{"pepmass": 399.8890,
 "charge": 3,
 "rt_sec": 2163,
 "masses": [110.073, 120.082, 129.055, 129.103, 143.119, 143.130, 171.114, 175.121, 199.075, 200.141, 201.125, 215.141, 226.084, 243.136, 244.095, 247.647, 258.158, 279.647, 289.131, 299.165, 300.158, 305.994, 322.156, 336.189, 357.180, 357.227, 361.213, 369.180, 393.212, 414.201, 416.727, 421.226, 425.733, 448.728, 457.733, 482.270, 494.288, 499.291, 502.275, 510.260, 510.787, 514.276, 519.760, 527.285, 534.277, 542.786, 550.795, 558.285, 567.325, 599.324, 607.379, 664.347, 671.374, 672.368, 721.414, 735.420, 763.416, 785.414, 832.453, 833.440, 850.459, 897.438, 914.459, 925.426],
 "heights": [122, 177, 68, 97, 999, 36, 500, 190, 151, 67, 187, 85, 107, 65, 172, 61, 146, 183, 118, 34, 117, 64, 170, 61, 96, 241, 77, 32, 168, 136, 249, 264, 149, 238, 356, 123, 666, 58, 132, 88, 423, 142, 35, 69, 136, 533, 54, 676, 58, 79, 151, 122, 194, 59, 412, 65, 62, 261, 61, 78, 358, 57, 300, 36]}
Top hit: IGIENIHVM[+15.9949]R (99%)
Elemental formula: C51H88N16O15S
Calculated monoisotopic mass: 1196.6336 Da
Mass error: +9.7 ppm
Bonds covered: 9 of 9
Taxon: Homo sapiens
Precursor neutral mass: 1196.645 Da
Identified fragments:
- imm H, 110.07
- a2, 143.12
- b2, 171.11
- y1, 175.12
- int IE-CO, 215.14
- int EN-H2O, 226.08
- int IE, 243.14
- int EN, 244.10
- y4-CH4SO++, 247.65
- y2-CH4SO, 258.16
- y4++, 279.65
- int GIE, 300.16
- y2, 322.16
- y5++, 336.19
- int IEN, 357.18
- y3-CH4SO, 357.23
- y6-CH4SO++, 361.21
- y6++, 393.21
- int GIEN, 414.20
- y3, 421.23
- y7-CH4SO++, 425.73
- y7-H2O++, 448.73
- y7++, 457.73
- y4-CH4SO, 494.29
- a5, 499.29
- b5-NH3, 510.26
- y9-CH4SO++, 510.79
- y8++, 514.28
- b5, 527.29
- y9-NH3++, 534.28
- y9++, 542.79
- y4, 558.29
- y5, 671.37
- y6-CH4SO, 721.41
- y6, 785.41
- y7-CH4SO, 850.46
- y7-NH3, 897.44
- y7, 914.46

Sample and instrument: The origin of the sample is Homo sapiens. Tandem mass spectra were obtained by HCD.